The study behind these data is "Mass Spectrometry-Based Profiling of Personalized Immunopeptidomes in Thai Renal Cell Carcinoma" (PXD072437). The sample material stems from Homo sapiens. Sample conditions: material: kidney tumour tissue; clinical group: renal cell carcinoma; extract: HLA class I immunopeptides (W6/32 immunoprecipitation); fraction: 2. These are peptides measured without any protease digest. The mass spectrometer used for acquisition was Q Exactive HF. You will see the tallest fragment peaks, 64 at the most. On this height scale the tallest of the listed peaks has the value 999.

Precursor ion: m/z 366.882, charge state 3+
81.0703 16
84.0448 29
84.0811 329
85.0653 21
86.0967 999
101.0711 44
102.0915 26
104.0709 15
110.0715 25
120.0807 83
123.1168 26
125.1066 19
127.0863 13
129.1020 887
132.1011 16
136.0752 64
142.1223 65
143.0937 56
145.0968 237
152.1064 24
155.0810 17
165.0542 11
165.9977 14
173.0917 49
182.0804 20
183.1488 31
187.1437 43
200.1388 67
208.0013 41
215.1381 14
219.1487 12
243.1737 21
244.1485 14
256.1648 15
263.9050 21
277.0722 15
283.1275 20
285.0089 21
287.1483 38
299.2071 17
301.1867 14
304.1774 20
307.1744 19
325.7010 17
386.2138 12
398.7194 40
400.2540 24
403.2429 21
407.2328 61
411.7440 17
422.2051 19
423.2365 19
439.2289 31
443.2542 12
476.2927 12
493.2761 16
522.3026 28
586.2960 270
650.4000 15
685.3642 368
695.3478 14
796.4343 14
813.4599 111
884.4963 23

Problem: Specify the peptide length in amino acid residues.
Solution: A total of 9 residues.

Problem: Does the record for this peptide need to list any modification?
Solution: Negative.

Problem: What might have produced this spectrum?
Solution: LTAKVFRTY
Confidence in the match: 0.99

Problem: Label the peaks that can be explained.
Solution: {"y1": 182.0804, "y2": 283.1275, "y3": 439.2289, "y4": 586.2960, "y5": 685.3642, "y6": 813.4599, "y6^2": 407.2328, "y7": 884.4963, "y8^2": 493.2761, "b2": 215.1381, "y3-NH3": 422.2051, "y6-NH3": 796.4343, "y6-NH3^2": 398.7194, "a2": 187.1437, "internal TA-CO": 145.0968, "internal TA-H2O": 155.0810, "internal TA": 173.0917, "internal AK": 200.1388, "internal AKV": 299.2071, "internal TAK": 301.1867, "internal FR": 304.1774, "internal TAKV": 400.2540, "internal VFR": 403.2429, "imm(K-NH3)": 84.0811, "imm(L/I)": 86.0967, "imm(F)": 120.0807, "imm(Y)": 136.0752}

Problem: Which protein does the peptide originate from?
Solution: DNA topoisomerase I, mitochondrial (TOP1MT, Q969P6), residues 420 to 428; it is shared, with other genes numbering 1.

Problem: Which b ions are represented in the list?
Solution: b2.